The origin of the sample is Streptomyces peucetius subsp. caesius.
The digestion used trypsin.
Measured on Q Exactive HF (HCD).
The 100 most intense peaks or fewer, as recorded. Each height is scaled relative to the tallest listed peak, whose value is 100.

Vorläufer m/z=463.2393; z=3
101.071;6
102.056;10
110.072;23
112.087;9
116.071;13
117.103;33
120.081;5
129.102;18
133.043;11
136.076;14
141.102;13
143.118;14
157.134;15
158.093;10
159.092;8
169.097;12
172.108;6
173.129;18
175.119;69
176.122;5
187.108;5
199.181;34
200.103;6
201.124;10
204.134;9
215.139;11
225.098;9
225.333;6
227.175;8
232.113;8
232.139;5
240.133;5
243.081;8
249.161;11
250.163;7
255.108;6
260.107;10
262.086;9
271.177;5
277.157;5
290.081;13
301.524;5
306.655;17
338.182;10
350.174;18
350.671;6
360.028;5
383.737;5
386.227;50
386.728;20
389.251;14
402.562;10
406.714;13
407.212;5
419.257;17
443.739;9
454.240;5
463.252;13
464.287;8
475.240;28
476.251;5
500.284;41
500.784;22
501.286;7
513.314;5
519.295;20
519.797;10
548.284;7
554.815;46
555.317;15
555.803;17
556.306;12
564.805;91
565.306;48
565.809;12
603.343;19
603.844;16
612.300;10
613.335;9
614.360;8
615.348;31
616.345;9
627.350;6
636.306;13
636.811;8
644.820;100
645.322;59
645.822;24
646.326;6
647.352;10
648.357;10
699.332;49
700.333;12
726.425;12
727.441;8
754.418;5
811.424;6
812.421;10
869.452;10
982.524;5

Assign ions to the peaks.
[(175.12, "y1 +R"), (389.25, "y3 +TL"), (615.35, "y5 +PE"), (386.23, "y6²⁺ +R"), (443.74, "y7²⁺ +D"), (500.28, "y8²⁺ +L"), (564.81, "y9²⁺ +E"), (644.82, "y10²⁺ +C[Carbamidomethyl]"), (260.11, "b2 +VC[Carbamidomethyl]"), (158.09, "y1-NH3"), (271.18, "y2-NH3"), (754.42, "y6-NH3"), (869.45, "y7-NH3"), (982.52, "y8-NH3"), (555.80, "y9-H2O²⁺"), (636.31, "y10-NH3²⁺"), (232.11, "a2"), (102.06, "imm. E"), (112.09, "imm. R-NH3"), (133.04, "imm. C(cam)"), (176.12, "y1 iso1"), (386.73, "y6²⁺ iso1"), (500.78, "y8²⁺ iso1"), (501.29, "y8²⁺ iso2"), (556.31, "y9-H2O²⁺ iso1"), (565.31, "y9²⁺ iso1"), (565.81, "y9²⁺ iso2"), (636.81, "y10-NH3²⁺ iso1"), (645.32, "y10²⁺ iso1"), (645.82, "y10²⁺ iso2"), (646.33, "y10²⁺ iso3")]

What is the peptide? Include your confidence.
1. VC[Carbamidomethyl]ELDRPETLR (very strong, 99%)

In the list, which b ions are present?
b2.

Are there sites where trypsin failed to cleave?
There are none.

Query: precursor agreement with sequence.
m/z calculated: 463.2381. Resulting error: +2.5 ppm.